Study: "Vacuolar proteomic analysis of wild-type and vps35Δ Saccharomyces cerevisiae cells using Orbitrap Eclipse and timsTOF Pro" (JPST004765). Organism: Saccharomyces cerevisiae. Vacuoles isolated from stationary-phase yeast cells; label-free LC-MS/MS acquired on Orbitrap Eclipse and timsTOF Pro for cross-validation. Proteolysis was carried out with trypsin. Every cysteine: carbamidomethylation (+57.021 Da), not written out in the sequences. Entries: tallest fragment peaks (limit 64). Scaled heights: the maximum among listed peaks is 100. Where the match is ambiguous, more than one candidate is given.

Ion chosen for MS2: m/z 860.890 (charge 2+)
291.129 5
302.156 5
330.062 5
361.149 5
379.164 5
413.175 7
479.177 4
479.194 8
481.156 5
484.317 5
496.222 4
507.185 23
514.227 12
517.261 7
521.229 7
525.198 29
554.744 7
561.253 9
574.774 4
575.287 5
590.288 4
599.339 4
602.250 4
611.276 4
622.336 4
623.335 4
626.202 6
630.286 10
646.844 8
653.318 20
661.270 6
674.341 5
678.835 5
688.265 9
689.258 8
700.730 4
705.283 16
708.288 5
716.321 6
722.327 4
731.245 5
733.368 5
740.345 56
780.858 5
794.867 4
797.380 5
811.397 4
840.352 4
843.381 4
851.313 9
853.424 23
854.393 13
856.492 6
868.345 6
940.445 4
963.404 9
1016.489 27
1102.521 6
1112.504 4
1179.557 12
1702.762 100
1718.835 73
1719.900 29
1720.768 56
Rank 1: QYSYYYISYDDLK
P(correct): 99%
Close rivals: none
PTMs: none
Chemical formula: C82H109N15O26
Monoisotopic mass: 1719.7668 Da
Intensity explained: 38%
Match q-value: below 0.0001
Source protein: Vacuolar transporter chaperone complex subunit 4 (VTC4, P47075)
Protein's organism: Saccharomyces cerevisiae
Fragment assignments: 740.345 y6+, 1720.768 precursor+, 525.198 b4-NH3+, 1016.489 y8+, 853.424 y7+, 653.318 y5+, 705.283 b5+, 1179.557 y9+, 851.313 b6-NH3+, 688.265 b5-NH3+, 868.345 b6+, 379.164 b3+, 361.149 b3-H2O+, 481.156 internal-SYDD, 722.327 y6-H2O+, 840.352 a6+, 590.288 y9++